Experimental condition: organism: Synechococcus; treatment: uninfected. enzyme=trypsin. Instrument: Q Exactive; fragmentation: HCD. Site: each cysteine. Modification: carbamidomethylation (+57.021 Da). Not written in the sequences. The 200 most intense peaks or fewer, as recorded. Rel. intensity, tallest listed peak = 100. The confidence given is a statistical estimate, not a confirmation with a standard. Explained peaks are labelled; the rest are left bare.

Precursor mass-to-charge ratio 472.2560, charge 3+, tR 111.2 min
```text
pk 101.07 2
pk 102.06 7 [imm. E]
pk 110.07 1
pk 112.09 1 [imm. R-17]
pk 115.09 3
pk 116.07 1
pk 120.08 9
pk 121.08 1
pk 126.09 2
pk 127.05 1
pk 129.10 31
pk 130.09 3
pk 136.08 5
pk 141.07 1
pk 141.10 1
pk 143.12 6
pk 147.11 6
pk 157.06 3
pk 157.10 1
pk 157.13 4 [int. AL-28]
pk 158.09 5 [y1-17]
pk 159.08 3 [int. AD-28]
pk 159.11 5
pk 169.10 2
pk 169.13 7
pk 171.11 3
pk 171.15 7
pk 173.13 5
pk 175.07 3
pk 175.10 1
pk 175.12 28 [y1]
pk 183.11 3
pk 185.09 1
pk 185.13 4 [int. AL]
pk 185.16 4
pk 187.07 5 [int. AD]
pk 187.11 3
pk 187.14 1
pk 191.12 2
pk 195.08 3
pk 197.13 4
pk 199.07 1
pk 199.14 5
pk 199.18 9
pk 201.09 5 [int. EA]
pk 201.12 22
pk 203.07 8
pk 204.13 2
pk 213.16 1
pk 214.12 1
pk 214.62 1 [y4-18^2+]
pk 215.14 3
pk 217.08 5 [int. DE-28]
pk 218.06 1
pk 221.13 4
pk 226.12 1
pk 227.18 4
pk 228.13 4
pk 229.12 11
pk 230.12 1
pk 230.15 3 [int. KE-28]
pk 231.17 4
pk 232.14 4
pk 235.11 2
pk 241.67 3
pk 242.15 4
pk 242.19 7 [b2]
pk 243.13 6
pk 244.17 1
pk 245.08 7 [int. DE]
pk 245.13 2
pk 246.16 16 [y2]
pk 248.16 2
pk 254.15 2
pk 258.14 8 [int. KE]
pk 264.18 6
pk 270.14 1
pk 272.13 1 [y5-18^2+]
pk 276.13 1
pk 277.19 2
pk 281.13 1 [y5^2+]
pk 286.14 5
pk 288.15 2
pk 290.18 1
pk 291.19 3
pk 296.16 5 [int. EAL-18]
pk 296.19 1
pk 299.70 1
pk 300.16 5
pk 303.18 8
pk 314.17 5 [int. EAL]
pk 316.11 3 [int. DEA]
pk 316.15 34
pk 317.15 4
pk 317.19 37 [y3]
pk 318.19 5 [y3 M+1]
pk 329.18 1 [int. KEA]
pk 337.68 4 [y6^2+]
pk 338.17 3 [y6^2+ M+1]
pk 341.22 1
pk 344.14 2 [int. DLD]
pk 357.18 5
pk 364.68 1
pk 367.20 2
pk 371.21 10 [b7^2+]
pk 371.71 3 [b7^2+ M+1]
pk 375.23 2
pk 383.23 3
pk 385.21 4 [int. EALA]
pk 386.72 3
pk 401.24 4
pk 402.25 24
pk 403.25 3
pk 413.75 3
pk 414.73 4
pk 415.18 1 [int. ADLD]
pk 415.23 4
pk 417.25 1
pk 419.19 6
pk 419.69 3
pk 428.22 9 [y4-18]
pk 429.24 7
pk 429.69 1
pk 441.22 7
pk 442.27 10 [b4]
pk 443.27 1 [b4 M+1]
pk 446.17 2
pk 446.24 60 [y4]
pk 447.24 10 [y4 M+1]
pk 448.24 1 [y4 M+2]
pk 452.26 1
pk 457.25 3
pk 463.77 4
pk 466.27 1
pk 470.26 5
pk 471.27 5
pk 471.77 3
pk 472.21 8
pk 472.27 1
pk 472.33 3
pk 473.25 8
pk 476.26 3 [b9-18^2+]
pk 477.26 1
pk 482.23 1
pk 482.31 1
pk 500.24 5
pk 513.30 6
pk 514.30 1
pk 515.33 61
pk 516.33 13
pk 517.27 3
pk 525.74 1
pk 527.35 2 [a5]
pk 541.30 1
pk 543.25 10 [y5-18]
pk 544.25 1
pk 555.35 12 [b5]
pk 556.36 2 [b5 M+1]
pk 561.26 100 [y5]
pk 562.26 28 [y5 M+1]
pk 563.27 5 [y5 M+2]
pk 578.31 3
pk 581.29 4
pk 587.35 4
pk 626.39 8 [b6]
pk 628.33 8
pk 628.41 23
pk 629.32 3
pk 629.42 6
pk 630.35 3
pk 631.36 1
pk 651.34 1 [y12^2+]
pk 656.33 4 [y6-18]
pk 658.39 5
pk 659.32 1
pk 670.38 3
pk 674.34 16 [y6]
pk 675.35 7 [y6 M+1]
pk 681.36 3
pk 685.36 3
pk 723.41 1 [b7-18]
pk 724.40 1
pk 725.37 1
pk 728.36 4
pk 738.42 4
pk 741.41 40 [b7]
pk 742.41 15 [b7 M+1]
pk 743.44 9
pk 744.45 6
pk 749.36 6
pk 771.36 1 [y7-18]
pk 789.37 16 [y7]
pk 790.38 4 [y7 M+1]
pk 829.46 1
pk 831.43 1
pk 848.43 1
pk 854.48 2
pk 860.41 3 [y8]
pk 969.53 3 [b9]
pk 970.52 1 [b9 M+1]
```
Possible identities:
* LKEALADLDEAAR, probability 99%
Error: -0.1 ppm; Intensity explained: 47%; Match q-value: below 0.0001; Neutral mass: 1413.746 Da; Residues whose order the peaks leave open: E3-A4